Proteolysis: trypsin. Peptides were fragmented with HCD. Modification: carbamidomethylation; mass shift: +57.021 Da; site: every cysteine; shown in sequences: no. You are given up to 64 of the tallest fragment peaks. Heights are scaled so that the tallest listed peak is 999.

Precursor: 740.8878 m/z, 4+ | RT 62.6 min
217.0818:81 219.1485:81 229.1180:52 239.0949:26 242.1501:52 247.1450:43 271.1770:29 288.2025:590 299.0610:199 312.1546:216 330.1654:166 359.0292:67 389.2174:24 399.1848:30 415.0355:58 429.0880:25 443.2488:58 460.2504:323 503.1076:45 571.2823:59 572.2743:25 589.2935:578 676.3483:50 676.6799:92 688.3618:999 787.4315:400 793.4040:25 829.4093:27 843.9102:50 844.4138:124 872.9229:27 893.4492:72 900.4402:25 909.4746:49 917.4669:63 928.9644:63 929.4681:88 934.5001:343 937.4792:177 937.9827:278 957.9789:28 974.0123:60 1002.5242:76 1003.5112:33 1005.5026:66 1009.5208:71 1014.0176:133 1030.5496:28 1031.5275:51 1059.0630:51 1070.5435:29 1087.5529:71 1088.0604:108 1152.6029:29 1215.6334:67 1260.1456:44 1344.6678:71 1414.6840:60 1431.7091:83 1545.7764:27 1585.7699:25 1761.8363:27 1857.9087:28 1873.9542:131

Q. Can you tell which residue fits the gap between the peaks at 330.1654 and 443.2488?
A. Peak-to-peak difference 113.0834; matches leucine or isoleucine (L/I), residue mass 113.0841.

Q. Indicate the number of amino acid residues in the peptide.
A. Its length is 26 residues.

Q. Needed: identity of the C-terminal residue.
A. R (arginine).

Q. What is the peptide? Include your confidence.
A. ISELSEGQIDTLRDEVAK[Acetyl]FVVEGDLR (prob. 90%)

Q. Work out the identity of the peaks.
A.
* 688.3618 = y6
* 288.2025 = y2
* 589.2935 = y5
* 787.4315 = y7
* 934.5001 = y8
* 460.2504 = y4
* 312.1546 = b3-H2O
* 330.1654 = b3
* 1014.0176 = b18 2+
* 1088.0604 = b19 2+ iso1
* 676.6799 = b18 3+ iso1
* 929.4681 = b25 3+
* 217.0818 = int SE
* 219.1485 = int FV-CO
* 1002.5242 = y17 2+
* 893.4492 = b16 2+
* 1087.5529 = b19 2+
* 1005.5026 = b18-NH3 2+
* 928.9644 = b17 2+
* 917.4669 = y8-NH3
* 571.2823 = y5-H2O
* 443.2488 = b4
* 242.1501 = int QI
* 229.1180 = int ID
* 1059.0630 = y18 2+
* 843.9102 = b15 2+
* 676.3483 = b18 3+
* 247.1450 = int FV
* 271.1770 = y2-NH3
* 389.2174 = int AK[Acetyl]F

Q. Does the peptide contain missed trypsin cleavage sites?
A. 1 (after R13).

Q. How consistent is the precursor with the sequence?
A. That is an error of +2.8 ppm, since the calculated m/z is 740.8857.

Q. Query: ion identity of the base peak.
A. That peak, m/z 688.3618, is y6: the last 6 residues (VEGDLR), charge 1+.

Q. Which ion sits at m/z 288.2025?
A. m/z 288.2025 is labelled y2, which refers to the last 2 residues (LR), charge 1+.